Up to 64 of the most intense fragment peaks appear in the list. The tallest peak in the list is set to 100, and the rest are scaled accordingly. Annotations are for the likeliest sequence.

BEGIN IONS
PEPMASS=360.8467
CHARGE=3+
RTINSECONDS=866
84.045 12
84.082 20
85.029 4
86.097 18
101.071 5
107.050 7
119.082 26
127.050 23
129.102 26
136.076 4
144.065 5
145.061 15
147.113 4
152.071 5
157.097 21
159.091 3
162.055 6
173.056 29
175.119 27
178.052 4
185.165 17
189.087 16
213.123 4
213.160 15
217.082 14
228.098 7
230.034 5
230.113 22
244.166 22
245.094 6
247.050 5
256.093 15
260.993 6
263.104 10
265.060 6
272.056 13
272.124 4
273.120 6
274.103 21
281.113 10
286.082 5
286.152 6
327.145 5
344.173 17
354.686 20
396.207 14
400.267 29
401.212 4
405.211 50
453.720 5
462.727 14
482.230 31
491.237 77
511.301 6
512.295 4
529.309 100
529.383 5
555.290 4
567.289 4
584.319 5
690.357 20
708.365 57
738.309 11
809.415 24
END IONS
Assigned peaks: none made
Possible peptides: unknown

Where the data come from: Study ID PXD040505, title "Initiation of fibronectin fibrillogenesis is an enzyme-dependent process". Origin (species): Homo sapiens. The peptides come from proteins digested with trypsin. The spectra were recorded with HCD fragmentation.